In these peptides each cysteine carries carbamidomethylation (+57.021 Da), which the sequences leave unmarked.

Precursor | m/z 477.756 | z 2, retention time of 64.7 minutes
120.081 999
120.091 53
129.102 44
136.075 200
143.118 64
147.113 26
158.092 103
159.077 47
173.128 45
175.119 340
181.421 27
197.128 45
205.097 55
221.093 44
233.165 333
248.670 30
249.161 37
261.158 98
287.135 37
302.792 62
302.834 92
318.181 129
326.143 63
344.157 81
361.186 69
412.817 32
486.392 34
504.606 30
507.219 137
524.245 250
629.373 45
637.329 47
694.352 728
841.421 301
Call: IFGIYGER
Match probability: 0.99
Theoretical neutral mass: 953.4971 Da | Matched intensity: 84% | Backbone bonds with an ion: 6 of 7 | Precursor neutral mass: 953.497 Da
Marked peaks: 120.08: F immonium, 136.08: Y immonium, 158.09: y1-NH3, 175.12: y1, 205.10: internal FG, 221.09: internal YG, 233.17: a2, 261.16: b2, 287.14: y2-NH3, 318.18: b3, 344.16: y3-NH3, 361.19: y3, 507.22: y4-NH3, 524.25: y4, 637.33: y5, 694.35: y6, 841.42: y7

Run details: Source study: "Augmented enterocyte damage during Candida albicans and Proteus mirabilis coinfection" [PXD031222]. Species listed for the study: Candida albicans and Proteus mirabilis HI4320. The peptides result from digestion with trypsin. MS/MS acquired on Q Exactive HF.